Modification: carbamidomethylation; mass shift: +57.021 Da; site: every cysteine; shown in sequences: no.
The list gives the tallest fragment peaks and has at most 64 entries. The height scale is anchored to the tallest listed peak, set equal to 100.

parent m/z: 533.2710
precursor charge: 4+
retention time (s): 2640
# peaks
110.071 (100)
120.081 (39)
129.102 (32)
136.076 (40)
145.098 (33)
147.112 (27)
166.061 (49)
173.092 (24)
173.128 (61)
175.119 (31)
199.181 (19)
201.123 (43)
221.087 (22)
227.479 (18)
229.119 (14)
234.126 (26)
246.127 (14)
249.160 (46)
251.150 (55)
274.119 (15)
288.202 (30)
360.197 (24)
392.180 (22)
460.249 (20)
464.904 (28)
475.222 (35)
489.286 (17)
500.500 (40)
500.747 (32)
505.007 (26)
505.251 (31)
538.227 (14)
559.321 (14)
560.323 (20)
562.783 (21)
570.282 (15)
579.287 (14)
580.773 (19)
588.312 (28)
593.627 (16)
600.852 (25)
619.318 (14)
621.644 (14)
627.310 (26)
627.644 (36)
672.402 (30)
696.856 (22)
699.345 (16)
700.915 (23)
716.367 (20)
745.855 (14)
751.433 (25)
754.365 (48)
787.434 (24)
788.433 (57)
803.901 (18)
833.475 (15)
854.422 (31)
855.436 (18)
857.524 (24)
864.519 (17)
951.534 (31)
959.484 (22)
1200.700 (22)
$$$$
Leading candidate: IHTATVDNANLLLQIDNAR with a calcium ion in place of two protons (+37.947 Da); the site is not settled
Probability correct: 90%
Fragment ions:
175.12 → y1
360.20 → y3
475.22 → y4
588.31 → y5
716.37 → y6
754.37 → y13^2
803.90 → y14^2
854.42 → y15^2
251.15 → b2
538.23 → b10^2
699.35 → y6-17
745.86 → y13-17^2
110.07 → imm. H

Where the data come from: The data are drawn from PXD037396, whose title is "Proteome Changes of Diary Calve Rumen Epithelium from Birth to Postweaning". Taxon: Bos taurus. Recorded for this sample: strain: Holstein; material: rumen epithelium. Enzymatic digestion was performed using trypsin. Data were collected with HCD fragmentation on Q Exactive HF.